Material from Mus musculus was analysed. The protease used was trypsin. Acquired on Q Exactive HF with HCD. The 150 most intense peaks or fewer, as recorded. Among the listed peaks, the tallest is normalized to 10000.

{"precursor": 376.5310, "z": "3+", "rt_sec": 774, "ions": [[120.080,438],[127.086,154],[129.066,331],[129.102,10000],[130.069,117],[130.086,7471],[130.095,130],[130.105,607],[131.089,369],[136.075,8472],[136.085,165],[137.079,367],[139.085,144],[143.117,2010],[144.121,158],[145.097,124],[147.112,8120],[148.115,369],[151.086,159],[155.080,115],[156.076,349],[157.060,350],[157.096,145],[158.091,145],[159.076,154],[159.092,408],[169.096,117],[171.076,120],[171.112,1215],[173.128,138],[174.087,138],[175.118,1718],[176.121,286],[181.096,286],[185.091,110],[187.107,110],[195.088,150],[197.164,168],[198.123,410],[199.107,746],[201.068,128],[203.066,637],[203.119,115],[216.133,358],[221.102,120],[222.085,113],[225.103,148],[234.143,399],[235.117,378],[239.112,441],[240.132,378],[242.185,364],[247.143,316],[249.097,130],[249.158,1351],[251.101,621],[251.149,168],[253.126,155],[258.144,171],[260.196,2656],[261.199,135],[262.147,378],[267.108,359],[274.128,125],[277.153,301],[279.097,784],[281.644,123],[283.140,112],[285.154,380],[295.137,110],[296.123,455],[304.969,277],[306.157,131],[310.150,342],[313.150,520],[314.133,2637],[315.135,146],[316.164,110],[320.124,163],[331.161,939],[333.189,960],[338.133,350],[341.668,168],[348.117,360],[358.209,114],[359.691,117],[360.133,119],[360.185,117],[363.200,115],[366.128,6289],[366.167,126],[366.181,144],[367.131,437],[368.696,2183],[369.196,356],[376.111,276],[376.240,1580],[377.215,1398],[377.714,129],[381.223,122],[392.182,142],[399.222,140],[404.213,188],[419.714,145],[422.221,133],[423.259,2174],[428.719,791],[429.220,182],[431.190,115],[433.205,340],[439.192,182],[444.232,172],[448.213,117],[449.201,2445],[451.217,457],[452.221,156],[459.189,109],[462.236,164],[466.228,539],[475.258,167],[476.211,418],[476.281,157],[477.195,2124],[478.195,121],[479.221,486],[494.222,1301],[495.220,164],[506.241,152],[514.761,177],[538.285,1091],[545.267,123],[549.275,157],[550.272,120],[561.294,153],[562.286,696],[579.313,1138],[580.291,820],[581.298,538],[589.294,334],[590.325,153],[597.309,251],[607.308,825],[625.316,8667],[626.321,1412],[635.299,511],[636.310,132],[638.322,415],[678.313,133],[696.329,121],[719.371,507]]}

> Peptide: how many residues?
Its length is 9 residues.

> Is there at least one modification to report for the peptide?
No reportable modification.

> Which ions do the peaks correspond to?
147.112  y1
333.189  y2
462.236  y3
590.325  y4
719.371  y5
360.185  y5 2+
428.719  y6 2+
514.761  y8 2+
171.112  b2
129.102  y1-H2O
130.086  y1-NH3
316.164  y2-NH3
419.714  y6-H2O 2+
506.241  y8-NH3 2+
143.117  a2
310.150  internal-ATH
439.192  internal-ATHE
159.092  Imm-W
131.089  y1-NH3 13C
144.121  a2 13C
148.115  y1 13C
429.220  y6 2+ 13C

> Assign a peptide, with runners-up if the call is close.
VATHEKEWK
Certainty: 0.99
Could also be: none close